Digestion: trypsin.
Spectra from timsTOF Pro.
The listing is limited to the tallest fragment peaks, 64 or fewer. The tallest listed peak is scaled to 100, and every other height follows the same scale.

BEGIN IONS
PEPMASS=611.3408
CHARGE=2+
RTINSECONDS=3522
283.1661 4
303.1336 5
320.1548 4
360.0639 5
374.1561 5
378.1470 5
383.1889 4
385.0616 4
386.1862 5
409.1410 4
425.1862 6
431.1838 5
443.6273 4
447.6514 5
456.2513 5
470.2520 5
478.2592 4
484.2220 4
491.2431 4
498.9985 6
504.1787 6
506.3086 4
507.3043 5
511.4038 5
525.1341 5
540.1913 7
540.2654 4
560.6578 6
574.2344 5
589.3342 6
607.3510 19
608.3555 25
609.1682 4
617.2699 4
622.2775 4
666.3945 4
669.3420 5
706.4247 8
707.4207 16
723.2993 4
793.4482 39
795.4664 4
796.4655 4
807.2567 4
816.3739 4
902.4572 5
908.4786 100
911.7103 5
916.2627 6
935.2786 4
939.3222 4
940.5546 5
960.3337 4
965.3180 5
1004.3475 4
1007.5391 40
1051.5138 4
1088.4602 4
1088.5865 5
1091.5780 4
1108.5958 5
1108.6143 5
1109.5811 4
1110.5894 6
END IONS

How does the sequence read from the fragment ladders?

The precursor's neutral mass is 1220.667 Da, given m/z 611.3408 and charge 2+.

y series from the C-terminal end, starting value H2O + H+ (19.018):
y? 506.3086: +487.2908 = a gap of unknown composition
y? 607.3510: +101.0424 = T
y? 706.4247: +99.0737 = V
y? 793.4482: +87.0235 = S
y? 908.4786: +115.0304 = D
y? 1007.5391: +99.0605 = V
y? 1108.5958: +101.0567 = T
The gap from the last y ion to the whole peptide (MH+) is 113.08, which corresponds to L/I

Partial sequence: LTVDSVT<487.2908>. Read L as L or I.

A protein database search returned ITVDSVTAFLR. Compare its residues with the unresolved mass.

Gap 487.2908 -> AFLR (487.291)
Peptide mass: 1220.676 Da (calculated).

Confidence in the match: very strong
Labelled peaks: {"y4": 506.3086, "y5-H2O": 589.3342, "y5": 607.3510, "y6": 706.4247, "y7": 793.4482, "y8": 908.4786, "y9": 1007.5391, "y10-NH3": 1091.5780, "y10": 1108.5958}